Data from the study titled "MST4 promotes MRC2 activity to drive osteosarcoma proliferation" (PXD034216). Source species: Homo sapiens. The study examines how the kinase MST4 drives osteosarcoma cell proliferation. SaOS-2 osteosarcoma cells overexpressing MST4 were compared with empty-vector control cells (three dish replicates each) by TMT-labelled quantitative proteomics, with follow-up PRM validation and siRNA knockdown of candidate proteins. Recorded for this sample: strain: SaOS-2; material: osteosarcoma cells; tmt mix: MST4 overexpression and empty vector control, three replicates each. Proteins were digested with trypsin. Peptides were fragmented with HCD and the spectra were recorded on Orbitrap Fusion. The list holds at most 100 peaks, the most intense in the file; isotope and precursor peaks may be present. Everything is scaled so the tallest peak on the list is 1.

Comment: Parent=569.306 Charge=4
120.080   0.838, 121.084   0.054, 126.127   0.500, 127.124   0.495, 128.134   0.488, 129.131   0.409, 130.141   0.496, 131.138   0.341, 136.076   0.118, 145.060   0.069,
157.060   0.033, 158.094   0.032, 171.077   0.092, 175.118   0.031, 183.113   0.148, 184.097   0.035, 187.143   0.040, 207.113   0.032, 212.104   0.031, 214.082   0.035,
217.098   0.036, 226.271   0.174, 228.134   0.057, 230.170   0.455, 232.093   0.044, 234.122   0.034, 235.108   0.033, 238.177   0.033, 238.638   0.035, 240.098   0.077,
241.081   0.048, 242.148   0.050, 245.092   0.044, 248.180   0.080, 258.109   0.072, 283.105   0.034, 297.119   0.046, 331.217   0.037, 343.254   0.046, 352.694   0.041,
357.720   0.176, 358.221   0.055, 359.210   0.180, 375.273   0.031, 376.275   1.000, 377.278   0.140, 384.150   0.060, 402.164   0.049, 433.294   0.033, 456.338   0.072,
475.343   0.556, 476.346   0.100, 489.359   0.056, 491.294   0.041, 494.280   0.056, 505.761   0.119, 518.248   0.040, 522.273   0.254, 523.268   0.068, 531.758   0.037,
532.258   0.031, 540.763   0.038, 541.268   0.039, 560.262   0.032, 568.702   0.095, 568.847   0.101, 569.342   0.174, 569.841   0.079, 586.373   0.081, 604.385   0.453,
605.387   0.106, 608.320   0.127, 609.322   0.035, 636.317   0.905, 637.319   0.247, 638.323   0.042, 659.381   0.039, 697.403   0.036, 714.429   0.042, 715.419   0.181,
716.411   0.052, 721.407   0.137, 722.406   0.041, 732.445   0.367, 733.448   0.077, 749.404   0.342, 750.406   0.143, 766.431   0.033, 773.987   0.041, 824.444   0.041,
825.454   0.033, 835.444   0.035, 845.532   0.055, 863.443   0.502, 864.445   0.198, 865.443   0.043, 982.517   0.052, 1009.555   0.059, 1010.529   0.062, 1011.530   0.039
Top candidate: [+229.1629]-EYNLNFSGSSTIQEVK[+229.1629] (very strong)
PTMs: a TMT 6/10/11-plex tag on the N-terminus and a TMT 6/10/11-plex tag on K16; Calculated mass: 2273.1945 Da; Explained intensity: 81%; Cleavages seen: 10 of 15; Protein: FAS-associated factor 1 (FAF1, Q9UNN5); Protein positions: 206-221; Protein's organism: Homo sapiens; Precursor neutral mass: 2273.195 Da
Assigned peaks:
* 376.275 = y(1)+
* 636.317 = b(3)+
* 120.080 = immonium F
* 475.343 = y(2)+
* 863.443 = b(5)+
* 126.127 = reporter ion
* 130.141 = reporter ion
* 127.124 = reporter ion
* 128.134 = reporter ion
* 230.170 = cleaved tag
* 604.385 = y(3)+
* 129.131 = reporter ion
* 732.445 = y(4)+
* 749.404 = b(4)+
* 131.138 = reporter ion
* 522.273 = b(2)+
* 637.319 = b(3)+ isotope
* 864.445 = b(5)+ isotope
* 715.419 = y(4)-NH3+
* 359.210 = b(1)+
* 357.720 = y(4)-H2O++
* 750.406 = b(4)+ isotope
* 377.278 = y(1)+ isotope
* 721.407 = a(4)+
* 608.320 = a(3)+
* 136.076 = immonium Y
* 605.387 = y(3)+ isotope
* 476.346 = y(2)+ isotope
* 586.373 = y(3)-H2O+
* 733.448 = y(4)+ isotope
* 240.098 = internal QE-H2O
* 258.109 = internal QE
* 145.060 = internal SG
* 228.134 = internal NL
* 494.280 = a(2)+
* 358.221 = y(4)-H2O++ isotope
* 845.532 = y(5)+
* 121.084 = immonium F isotope
* 242.148 = internal IQ
* 232.093 = internal SGS
* 865.443 = b(5)+ 2nd isotope
* 714.429 = y(4)-H2O+
* 638.323 = b(3)+ 2nd isotope
* 722.406 = a(4)+ isotope
* 331.217 = a(1)+
* 217.098 = internal FS-H2O
* 609.322 = a(3)+ isotope
* 214.082 = internal SGS-H2O
* 835.444 = a(5)+
* 238.177 = y(2)++
* 235.108 = internal FS
* 207.113 = internal FS-CO